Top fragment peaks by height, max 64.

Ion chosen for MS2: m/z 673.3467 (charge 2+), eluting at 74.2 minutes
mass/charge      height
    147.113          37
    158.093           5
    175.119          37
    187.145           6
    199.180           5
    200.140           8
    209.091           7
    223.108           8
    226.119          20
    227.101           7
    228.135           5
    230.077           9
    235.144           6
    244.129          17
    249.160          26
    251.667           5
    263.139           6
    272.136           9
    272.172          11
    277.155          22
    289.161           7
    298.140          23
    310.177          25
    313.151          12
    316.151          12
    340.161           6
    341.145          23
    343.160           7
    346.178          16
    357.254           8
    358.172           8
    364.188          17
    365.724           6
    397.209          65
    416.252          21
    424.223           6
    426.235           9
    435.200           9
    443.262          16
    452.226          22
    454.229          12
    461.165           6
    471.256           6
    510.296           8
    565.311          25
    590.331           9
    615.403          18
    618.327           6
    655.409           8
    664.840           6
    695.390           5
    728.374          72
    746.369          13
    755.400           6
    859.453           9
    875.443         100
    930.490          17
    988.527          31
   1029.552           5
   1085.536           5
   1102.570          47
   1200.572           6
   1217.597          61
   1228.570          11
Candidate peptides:
1. KDNLFYIYNR | 99%
PTMs: none; Chemical formula: C63H92N16O17; Precursor mass error: -2.8 ppm; Cleavages seen: 9 of 9
Labelled peaks:
875.443	y6
728.374	y5
1217.597	y9
1102.570	y8
175.119	y1
988.527	y7
249.160	internal YI-28
565.311	y4
341.145	b3-17
277.155	internal YI
452.226	y3
226.119	b2-18
244.129	b2
443.262	a4
454.229	b4-17
435.200	y3-17
272.136	y2-17
590.331	a5
230.077	internal DN
200.140	internal NL-28
358.172	b3
343.160	internal DNL
227.101	b2-17
289.161	y2
471.256	b4
664.840	precursor-17^2
340.161	b3-18
424.223	internal LFY
618.327	b5
1200.572	y9-17
158.093	y1-17
1085.536	y8-17
228.135	internal NL

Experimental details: Sample origin: Bombyx mori. Sample conditions: material: whole animal; time: egg, freshly laid (white); stage: egg. The digesting enzyme was trypsin. Recorded with HCD fragmentation (instrument: Orbitrap Exploris 480).